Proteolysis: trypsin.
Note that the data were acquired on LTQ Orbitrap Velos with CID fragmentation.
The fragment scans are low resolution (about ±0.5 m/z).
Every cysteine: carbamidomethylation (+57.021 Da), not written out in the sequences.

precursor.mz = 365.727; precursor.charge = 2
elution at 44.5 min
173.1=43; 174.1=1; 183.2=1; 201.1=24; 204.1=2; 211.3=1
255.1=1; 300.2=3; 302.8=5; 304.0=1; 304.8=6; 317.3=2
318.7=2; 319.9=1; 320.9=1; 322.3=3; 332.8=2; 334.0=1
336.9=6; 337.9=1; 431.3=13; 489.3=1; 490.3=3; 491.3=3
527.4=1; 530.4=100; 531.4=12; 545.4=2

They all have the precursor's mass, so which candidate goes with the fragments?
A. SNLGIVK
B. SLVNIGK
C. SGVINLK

B, sequence SLVNIGK. Matched b and y ion counts: 1 for A, 8 for B and 1 for C.

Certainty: 99%
Annotation: {"y4": 431.3, "y5": 530.4, "y6^2": 322.3, "b2": 201.1, "a2": 173.1, "y5 13C": 531.4}